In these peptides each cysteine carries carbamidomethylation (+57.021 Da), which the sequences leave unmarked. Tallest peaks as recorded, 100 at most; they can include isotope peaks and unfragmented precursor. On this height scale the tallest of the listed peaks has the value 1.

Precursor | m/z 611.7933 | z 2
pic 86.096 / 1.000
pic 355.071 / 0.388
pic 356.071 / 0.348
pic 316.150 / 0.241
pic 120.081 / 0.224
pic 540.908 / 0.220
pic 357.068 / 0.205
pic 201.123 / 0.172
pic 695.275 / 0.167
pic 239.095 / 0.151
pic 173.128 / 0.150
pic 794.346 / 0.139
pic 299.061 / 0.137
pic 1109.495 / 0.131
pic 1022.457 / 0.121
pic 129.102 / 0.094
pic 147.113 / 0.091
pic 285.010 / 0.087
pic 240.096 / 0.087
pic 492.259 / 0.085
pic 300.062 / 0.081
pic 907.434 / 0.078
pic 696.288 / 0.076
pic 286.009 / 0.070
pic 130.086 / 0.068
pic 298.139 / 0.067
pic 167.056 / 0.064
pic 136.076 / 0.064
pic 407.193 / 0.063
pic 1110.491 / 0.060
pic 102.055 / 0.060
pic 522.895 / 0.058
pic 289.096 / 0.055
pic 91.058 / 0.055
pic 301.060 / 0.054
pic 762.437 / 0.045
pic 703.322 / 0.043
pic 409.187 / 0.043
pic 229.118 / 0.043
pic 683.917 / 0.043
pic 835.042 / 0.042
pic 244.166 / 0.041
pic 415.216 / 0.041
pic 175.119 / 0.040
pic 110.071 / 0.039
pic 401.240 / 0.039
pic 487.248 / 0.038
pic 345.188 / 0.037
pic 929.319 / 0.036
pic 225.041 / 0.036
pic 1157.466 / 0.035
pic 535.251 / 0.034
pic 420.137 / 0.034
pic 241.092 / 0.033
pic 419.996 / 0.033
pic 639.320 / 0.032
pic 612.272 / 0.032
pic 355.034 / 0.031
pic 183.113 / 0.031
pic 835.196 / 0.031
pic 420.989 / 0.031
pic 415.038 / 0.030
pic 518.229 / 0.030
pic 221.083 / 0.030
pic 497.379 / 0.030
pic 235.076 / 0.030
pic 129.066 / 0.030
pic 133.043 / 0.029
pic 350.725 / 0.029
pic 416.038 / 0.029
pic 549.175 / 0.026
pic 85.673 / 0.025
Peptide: ISDLVCQMEK (very strong)
Modifications: only the fixed ones | Elemental formula: C50H87N13O18S2 | Precursor mass error: -1.1 ppm | Matched intensity: 47% | Bonds covered: 8 of 9 | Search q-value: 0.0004 | Order not shown by the fragments: M8-E9
Explained peaks: 86.096 -> immonium L/I | 102.055 -> immonium E | 129.102 -> y1-18 | 130.086 -> y1-17 | 133.043 -> immonium C(cam) | 147.113 -> y1 | 173.128 -> a2 | 183.113 -> b2-18 | 201.123 -> b2 | 229.118 -> int DL | 289.096 -> int CQ | 298.139 -> b3-18 | 316.150 -> b3 | 407.193 -> y3 | 415.216 -> int SDLV | 420.137 -> int CQM | 518.229 -> y4-17 | 535.251 -> y4 | 549.175 -> int CQME | 695.275 -> y5 | 794.346 -> y6 | 907.434 -> y7 | 1022.457 -> y8 | 1109.495 -> y9 | 1110.491 -> y9+i

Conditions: Peptides were produced with trypsin as the protease. Fragment spectra were generated by HCD and measured on Q Exactive.